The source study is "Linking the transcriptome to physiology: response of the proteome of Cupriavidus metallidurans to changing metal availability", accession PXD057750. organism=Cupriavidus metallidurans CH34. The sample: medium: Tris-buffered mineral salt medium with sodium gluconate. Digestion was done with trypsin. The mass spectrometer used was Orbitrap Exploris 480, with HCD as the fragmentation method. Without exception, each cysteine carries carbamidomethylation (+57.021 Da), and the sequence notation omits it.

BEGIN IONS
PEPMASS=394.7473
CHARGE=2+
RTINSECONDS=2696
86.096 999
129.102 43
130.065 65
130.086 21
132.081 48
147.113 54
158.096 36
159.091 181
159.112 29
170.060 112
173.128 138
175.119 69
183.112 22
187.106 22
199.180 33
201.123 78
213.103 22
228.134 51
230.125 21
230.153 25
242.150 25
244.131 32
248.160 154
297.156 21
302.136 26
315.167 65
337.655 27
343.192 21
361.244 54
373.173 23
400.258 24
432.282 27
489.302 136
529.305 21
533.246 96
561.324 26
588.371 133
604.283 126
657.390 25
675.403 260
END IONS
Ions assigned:
| m/z | ion |
|---|---|
| 86.096 | immonium L/I |
| 129.102 | y1-H2O |
| 130.086 | y1-NH3 |
| 147.113 | y1 |
| 159.112 | internal SV-CO |
| 173.128 | a2 |
| 183.112 | b2-H2O |
| 187.106 | internal SV |
| 201.123 | b2 |
| 228.134 | internal VGA |
| 230.153 | y2-H2O |
| 242.150 | internal GAL |
| 244.131 | internal SVG |
| 248.160 | y2 |
| 315.167 | internal SVGA |
| 361.244 | y3 |
| 432.282 | y4 |
| 489.302 | y5 |
| 588.371 | y6 |
| 657.390 | y7-H2O |
| 675.403 | y7 |
Peptide: ISVGALTK 0.99
PTMs: none | Molecular formula: C35H65N9O11 | Calculated monoisotopic mass: 787.4804 Da | Precursor mass error: -0.4 ppm | Backbone bonds with an ion: 7 of 7 | From protein: Probable nicotinate-nucleotide pyrophosphorylase [carboxylating] (nadC, Q1LJD0) | Observed mass: 787.480 Da | Stretches of unproven order: none